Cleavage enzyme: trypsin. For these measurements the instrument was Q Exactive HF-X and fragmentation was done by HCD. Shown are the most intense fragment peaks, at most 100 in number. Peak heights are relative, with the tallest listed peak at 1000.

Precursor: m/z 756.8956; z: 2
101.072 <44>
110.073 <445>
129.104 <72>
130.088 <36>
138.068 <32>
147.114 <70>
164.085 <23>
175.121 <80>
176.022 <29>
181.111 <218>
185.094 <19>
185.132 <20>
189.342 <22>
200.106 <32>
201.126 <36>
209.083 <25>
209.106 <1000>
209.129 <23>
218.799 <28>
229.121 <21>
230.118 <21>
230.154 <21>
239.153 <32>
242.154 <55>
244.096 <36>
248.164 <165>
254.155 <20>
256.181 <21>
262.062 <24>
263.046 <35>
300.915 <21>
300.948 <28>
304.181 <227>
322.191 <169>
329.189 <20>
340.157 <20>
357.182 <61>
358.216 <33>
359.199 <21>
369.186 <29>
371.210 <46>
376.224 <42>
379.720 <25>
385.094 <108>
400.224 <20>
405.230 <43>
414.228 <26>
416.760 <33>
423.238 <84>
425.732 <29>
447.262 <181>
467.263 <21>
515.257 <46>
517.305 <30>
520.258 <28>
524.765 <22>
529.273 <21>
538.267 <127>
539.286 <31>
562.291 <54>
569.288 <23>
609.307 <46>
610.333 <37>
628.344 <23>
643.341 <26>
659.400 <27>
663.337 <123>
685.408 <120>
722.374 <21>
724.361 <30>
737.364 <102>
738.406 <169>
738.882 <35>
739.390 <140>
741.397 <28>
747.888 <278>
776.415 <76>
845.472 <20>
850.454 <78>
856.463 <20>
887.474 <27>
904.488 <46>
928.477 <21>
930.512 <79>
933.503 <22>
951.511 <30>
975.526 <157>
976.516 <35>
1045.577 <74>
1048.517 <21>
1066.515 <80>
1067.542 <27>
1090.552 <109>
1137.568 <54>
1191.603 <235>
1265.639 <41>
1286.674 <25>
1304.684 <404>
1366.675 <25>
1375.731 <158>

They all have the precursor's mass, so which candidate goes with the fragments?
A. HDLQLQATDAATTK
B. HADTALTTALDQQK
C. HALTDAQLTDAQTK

HALTDAQLTDAQTK, choice C. Ion types: b and y; matched: 4 for A, 7 for B and 26 for C.

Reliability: secure, 99%
Identified fragments: imm Q = 101.072; imm H = 110.073; y(1)-H2O = 129.104; y(1)-NH3 = 130.088; y(1) = 147.114; a(2) = 181.111; int. AL = 185.132; int. AQ = 200.106; b(2) = 209.106; int. QT = 230.118; y(2)-H2O = 230.154; int. QL = 242.154; y(2) = 248.164; b(3)-H2O = 304.181; b(3) = 322.191; y(3)-H2O = 358.216; y(3)-NH3 = 359.199; b(7)^2 = 369.186; y(3) = 376.224; b(4)-H2O = 405.230; b(4) = 423.238; b(8)^2 = 425.732; y(4) = 447.262; b(5)-H2O = 520.258; b(10)-H2O^2 = 524.765; b(5) = 538.267; y(5) = 562.291; b(11)^2 = 569.288; b(6) = 609.307; y(6) = 663.337; b(7) = 737.364; precursor-H2O^2 = 747.888; y(7) = 776.415; b(8) = 850.454; y(8) = 904.488; b(9)-H2O = 933.503; b(9) = 951.511; y(9) = 975.526; b(10)-H2O = 1048.517; b(10) = 1066.515; y(10) = 1090.552; b(11) = 1137.568; y(11) = 1191.603; b(12) = 1265.639; y(12)-H2O = 1286.674; y(12) = 1304.684; b(13) = 1366.675; y(13) = 1375.731